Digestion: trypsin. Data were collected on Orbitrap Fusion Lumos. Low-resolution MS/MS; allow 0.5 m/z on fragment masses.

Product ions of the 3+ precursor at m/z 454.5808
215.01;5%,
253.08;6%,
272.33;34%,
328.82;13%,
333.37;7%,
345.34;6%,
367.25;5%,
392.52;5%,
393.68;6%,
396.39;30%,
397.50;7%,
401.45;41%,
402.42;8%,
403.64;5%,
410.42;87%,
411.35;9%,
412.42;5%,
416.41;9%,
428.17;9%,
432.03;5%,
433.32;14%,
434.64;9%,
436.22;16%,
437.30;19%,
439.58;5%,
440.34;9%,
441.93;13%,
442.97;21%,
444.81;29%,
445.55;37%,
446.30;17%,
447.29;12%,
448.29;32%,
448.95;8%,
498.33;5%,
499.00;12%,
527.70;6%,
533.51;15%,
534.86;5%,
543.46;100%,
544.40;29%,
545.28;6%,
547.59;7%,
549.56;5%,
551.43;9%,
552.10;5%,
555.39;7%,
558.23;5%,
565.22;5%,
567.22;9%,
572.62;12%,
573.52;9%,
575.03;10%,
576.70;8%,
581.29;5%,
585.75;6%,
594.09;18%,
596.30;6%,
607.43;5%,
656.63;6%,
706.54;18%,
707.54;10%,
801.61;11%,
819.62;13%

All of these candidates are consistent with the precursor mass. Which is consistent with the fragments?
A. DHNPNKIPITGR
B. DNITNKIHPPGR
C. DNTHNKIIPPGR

A, namely DHNPNKIPITGR. Count the b and y ions that match: 15 for A, 5 for B and 5 for C.

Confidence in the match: 0.99
Fragment ions:
y3	333.37
y5	543.46
y5(2+)	272.33
y6	656.63
y6(2+)	328.82
y10(2+)	555.39
b2	253.08
b3	367.25
b6	706.54
b7	819.62
b7(2+)	410.42
b7-18(2+)	401.45
parent-18(3+)	448.95
y5 isotope	544.40
b6 isotope	707.54